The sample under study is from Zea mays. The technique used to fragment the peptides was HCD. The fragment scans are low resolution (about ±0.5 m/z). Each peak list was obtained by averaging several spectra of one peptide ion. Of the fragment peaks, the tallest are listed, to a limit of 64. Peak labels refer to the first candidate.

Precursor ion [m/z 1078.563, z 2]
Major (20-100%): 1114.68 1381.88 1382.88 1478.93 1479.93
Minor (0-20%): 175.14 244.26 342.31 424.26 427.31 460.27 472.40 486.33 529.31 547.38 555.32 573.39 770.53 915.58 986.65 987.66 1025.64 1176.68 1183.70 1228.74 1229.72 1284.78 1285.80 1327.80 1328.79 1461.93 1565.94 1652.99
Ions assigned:
- 175.14: y1
- 472.40: y4
- 770.53: y7
- 986.65: y9
- 1114.68: y10
- 1284.78: y12
- 1381.88: y13
- 1478.93: y14
- 1565.94: y15
- 1652.99: y16
- 342.31: y3-NH3
- 1461.93: y14-NH3
- 486.33: b5-H2O
- 573.39: b6-H2O
- 987.66: y9 isotope
- 1285.80: y12 isotope
- 1382.88: y13 isotope
- 1479.93: y14 isotope
Shortlist:
* SIDSTSSPPGLQESALNILAR: 0.99
Theoretical neutral mass: 2155.1121 Da
Explained intensity: 80%
Order not fixed by the main ion series: S1-T5, G10-L11, E13-S14, A15-N17, I18-A20